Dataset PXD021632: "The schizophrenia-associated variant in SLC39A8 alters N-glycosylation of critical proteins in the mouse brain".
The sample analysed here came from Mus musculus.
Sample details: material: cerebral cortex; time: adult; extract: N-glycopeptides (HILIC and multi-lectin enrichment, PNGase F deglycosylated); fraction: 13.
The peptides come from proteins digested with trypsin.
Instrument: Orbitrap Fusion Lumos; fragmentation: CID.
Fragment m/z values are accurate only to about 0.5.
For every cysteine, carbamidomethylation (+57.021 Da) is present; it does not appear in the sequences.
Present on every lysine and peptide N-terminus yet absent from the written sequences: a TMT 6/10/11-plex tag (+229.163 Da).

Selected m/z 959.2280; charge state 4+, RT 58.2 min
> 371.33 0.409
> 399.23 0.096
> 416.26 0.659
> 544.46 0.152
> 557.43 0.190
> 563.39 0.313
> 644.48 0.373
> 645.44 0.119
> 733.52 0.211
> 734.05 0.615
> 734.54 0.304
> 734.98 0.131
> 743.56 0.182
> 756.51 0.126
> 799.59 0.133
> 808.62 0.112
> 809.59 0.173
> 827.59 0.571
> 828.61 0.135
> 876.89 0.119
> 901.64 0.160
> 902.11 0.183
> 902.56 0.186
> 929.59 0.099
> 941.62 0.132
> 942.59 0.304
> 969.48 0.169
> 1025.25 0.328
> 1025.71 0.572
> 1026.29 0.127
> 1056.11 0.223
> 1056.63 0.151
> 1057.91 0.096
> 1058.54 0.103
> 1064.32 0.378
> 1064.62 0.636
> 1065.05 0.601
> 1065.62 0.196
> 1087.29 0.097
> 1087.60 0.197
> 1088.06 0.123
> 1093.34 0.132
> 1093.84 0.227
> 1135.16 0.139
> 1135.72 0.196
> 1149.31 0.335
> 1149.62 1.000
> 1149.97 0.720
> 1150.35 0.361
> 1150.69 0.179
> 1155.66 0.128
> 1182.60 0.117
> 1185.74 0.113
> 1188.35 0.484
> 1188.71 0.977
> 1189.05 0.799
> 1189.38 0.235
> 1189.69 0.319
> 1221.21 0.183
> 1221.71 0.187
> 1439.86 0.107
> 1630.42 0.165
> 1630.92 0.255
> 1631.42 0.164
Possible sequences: {"EGGTM[+15.9949]ALFGKPDFGN[+0.9840]ISATAGEN[+0.9840]YSVVSWVPR": 0.40, "EGGTM[+15.9949]ALFGKPDFGN[+0.9840]ISATAGENYSVVSWVPR as its M+1 isotope": 0.25}
Labelled peaks under the best match:
416.26  b2
734.05  b10++
371.33  y3
644.48  y5
1056.11  b16++
557.43  y4
1221.21  b20++
743.56  y6
1135.16  b18++
645.44  y5 iso1
1185.74  b19++
929.59  y8